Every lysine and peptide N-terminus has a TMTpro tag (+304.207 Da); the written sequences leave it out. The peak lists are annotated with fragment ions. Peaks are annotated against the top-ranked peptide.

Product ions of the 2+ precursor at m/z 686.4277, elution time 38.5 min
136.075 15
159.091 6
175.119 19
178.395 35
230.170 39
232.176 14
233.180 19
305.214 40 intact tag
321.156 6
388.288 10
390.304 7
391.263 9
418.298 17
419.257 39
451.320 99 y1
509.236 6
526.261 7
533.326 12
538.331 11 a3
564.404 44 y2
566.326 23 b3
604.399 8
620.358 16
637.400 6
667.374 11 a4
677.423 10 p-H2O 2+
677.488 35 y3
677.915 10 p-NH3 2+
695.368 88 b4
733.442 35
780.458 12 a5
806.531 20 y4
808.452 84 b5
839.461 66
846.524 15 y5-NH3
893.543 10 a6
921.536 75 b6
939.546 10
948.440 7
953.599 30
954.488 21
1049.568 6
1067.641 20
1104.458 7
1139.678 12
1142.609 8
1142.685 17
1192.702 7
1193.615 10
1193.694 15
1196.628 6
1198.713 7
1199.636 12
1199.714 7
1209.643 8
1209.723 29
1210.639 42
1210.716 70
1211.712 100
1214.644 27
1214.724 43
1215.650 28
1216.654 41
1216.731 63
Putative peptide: GFGEILK
Confidence: 0.60
Close rivals: GGFEILK (prob. 0.20)

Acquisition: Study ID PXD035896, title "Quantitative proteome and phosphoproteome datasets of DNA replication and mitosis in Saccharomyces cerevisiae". Taxon: Saccharomyces cerevisiae. Sample details: strain: W303; material: cells; genotype: wild type; medium: YEPD (yeast extract, peptone, glucose); method: TMT isobaric labelling. Peptides were produced with trypsin as the protease. Note that fragmentation was by HCD.